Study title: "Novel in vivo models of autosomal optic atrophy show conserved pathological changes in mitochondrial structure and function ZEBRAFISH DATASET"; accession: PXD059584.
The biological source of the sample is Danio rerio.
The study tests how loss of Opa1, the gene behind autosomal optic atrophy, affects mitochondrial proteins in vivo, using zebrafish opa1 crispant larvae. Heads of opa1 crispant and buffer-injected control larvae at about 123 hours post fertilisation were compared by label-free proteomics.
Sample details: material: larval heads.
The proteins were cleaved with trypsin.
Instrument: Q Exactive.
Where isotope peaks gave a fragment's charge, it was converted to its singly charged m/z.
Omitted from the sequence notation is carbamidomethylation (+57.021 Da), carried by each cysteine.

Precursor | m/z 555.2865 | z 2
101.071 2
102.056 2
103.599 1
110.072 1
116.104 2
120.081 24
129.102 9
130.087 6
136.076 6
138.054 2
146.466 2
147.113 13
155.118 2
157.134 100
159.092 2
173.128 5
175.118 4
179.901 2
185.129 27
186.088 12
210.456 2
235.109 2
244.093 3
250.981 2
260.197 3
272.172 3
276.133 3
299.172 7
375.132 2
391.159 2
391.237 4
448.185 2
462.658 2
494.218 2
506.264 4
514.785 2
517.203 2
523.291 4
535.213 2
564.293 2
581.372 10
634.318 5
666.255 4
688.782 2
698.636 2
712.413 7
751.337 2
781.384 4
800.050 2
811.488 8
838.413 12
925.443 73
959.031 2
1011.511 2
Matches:
- AISGFQDMLK: confident
Calculated monoisotopic mass: 1108.5587 Da; Explained intensity: 72%; Cleavages seen: 8 of 9; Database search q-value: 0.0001; Protein match: ATP synthase subunit g (atp5l, Q6P6E0); Residues: 49-58; Taxon: Danio rerio
Peaks accounted for:
* 101.071 = Imm-Q
* 120.081 = Imm-F
* 129.102 = y(1)-H2O
* 130.087 = y(1)-NH3
* 147.113 = y(1)
* 157.134 = a(2)
* 185.129 = b(2)
* 244.093 = int(QD)
* 260.197 = y(2)
* 276.133 = int(FQ)
* 375.132 = int(QDM)
* 391.159 = int(FQD)
* 391.237 = y(3)
* 448.185 = int(GFQD)
* 506.264 = y(4)
* 634.318 = y(5)
* 781.384 = y(6)
* 838.413 = y(7)
* 925.443 = y(8)